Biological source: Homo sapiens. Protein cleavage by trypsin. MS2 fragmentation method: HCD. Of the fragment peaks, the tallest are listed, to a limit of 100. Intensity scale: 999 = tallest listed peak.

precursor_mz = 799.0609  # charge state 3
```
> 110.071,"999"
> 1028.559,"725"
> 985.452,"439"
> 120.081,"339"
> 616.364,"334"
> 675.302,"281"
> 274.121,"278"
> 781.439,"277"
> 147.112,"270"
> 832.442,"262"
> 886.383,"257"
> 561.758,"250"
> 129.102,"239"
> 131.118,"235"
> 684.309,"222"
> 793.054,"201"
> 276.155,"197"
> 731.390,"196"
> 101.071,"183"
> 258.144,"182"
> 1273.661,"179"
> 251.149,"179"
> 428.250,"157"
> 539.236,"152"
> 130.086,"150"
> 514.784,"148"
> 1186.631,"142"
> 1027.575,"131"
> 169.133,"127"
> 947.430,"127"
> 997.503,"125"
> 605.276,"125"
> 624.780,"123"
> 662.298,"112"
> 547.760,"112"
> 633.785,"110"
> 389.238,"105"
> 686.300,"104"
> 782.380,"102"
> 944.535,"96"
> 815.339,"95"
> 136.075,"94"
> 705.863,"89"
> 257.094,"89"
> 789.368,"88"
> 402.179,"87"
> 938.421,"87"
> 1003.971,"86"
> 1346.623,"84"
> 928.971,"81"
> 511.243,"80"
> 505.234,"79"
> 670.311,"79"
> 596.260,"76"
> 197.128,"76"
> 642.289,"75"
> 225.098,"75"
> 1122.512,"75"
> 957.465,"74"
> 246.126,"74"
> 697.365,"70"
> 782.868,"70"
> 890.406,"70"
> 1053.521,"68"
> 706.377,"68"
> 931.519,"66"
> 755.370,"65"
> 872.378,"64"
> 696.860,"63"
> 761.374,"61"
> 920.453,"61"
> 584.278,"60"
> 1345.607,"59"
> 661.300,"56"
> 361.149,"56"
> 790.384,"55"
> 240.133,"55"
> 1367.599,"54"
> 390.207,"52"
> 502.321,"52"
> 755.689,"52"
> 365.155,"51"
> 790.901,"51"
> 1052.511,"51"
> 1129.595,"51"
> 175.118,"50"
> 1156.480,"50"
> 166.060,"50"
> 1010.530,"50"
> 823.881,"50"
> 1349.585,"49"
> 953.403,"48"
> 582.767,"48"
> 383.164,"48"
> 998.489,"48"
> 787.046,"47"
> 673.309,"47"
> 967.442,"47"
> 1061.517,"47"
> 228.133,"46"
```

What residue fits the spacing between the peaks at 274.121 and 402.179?
The gap comes to 128.058. The residue that fits is glutamine (Q), residue mass 128.059.

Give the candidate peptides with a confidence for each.
LC(+57.02)QHFEAVHSGTPVTN(+0.98)NLLEK [0.98]

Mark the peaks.
101.071 -> imm Q, 110.071 -> imm H, 120.081 -> imm F, 129.102 -> y1-H2O, 130.086 -> y1-NH3, 147.112 -> y1, 169.133 -> internal-PV-CO, 197.128 -> internal-PV, 225.098 -> internal-HS, 228.133 -> internal-NL, 246.126 -> a2, 258.144 -> y2-H2O, 274.121 -> b2, 276.155 -> y2, 383.164 -> internal-HSGT, 389.238 -> y3, 402.179 -> b3, 502.321 -> y4, 511.243 -> a4, 514.784 -> y9++, 539.236 -> b4, 561.758 -> b9++, 605.276 -> b10++, 616.364 -> y5, 624.780 -> b11-H2O++, 633.785 -> b11++, 675.302 -> b12-H2O++, 684.309 -> b12++, 686.300 -> b5, 696.860 -> y13-H2O++, 697.365 -> y13-H2O++ 13C, 705.863 -> y13++, 731.390 -> y6, 793.054 -> parent-H2O+++, 815.339 -> b6, 823.881 -> b15-H2O++, 832.442 -> y7, 886.383 -> b7, 890.406 -> b16++, 920.453 -> y17-NH3++, 928.971 -> y17++, 938.421 -> b17-H2O++, 947.430 -> b17++, 967.442 -> b8-H2O, 985.452 -> b8, 997.503 -> y18++, 1003.971 -> b18++, 1028.559 -> y9, 1052.511 -> y19-H2O++, 1061.517 -> y19++, 1122.512 -> b9, 1129.595 -> y10, 1186.631 -> y11, 1273.661 -> y12, 1367.599 -> b12

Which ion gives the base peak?
The peak at m/z 110.071 comes from imm H, that is, the immonium ion of histidine.

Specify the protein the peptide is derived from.
Sperm acrosome-associated protein 9 (SPACA9, Q96E40), residues 79 to 99.